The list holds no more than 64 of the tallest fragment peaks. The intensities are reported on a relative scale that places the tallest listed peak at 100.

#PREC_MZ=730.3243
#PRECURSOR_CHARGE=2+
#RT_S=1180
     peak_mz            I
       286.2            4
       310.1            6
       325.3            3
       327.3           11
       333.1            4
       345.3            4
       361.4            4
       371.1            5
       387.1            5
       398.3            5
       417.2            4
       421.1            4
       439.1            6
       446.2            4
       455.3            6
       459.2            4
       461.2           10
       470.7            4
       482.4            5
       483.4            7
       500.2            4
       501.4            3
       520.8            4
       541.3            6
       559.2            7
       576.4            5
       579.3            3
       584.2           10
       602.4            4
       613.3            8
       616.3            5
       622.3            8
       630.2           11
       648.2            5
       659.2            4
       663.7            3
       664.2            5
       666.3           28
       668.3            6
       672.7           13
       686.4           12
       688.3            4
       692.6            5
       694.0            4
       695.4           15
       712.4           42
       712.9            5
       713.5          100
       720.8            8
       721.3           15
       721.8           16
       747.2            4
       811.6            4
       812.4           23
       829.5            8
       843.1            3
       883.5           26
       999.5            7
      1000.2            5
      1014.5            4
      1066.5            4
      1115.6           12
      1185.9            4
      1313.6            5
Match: DTQTMAVHDNAEK
Match confidence: 99%
Theoretical neutral mass: 1458.6409 Da
Matched intensity: 49%
Backbone bonds with an ion: 10 of 12
Order not shown by the fragments: N10-E12
Fragment matches: 713.5 [y6] | 883.5 [y8] | 812.4 [y7] | 695.4 [y6-H2O] | 721.3 [precursor-H2O(2+)] | 672.7 [y12(2+)] | 1115.6 [y10] | 327.3 [b3-H2O] | 630.2 [b6-H2O] | 461.2 [y4] | 613.3 [y11-H2O(2+)] | 622.3 [y11(2+)] | 999.5 [b9] | 576.4 [y5] | 1313.6 [b12] | 446.2 [b4] | 747.2 [b7] | 1014.5 [y9] | 345.3 [b3]

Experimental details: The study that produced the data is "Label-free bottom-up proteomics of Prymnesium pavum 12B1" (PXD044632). This sample is of Prymnesium parvum origin. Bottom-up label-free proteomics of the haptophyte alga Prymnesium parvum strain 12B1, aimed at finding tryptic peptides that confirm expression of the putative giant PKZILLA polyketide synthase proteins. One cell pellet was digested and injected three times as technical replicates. Conditions of this sample: strain: 12B1; material: lyophilized cell pellet; extract: tryptic peptides (urea/SDS lysate). The proteins had been digested by trypsin. The measurements used Orbitrap Fusion as the mass spectrometer and CID for fragmentation. Fragment m/z values are accurate only to about 0.5.